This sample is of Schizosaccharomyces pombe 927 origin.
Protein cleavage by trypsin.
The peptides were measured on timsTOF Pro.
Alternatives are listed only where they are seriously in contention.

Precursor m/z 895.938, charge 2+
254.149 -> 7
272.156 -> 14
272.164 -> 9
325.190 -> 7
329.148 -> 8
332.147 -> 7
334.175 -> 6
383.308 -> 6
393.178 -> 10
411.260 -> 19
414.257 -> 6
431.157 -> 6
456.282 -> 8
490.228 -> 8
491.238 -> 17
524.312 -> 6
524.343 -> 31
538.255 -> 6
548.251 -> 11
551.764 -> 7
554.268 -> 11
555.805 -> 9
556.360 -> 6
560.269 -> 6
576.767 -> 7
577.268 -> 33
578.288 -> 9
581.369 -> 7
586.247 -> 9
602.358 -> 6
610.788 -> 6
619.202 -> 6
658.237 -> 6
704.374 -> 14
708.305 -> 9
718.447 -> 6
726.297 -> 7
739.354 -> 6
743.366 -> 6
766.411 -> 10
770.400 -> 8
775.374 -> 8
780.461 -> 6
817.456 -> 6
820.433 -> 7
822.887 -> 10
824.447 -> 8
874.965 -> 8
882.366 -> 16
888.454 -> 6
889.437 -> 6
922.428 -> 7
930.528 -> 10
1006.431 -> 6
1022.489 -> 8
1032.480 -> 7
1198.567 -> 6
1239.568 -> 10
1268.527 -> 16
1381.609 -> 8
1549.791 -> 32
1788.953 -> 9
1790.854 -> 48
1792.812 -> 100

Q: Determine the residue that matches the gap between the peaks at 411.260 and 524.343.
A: Gap: 113.083 | Match: leucine or isoleucine (L/I) | Residue mass: 113.084

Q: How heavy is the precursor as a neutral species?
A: By the relation M = (m/z − 1.00728) × 2, M is 1789.861 Da.

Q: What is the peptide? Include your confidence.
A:
#1 SPLILGNDVSSMSPMDK - 99%

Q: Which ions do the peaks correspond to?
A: 393.178 y3; 411.260 b4; 490.228 y4; 524.343 b5; 577.268 y5; 581.369 b6; 708.305 y6; 882.366 y8; 1790.854 precursor

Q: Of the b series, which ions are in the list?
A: b4, b5 and b6.

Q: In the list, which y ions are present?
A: y3, y4, y5, y6 and y8.

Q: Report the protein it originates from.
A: Alpha-galactosidase mel1 (mel1, Q9URZ0), residues 293 to 309.

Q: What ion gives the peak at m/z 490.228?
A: m/z 490.228 corresponds to y4, i.e. the last 4 residues (PMDK), charge 1+.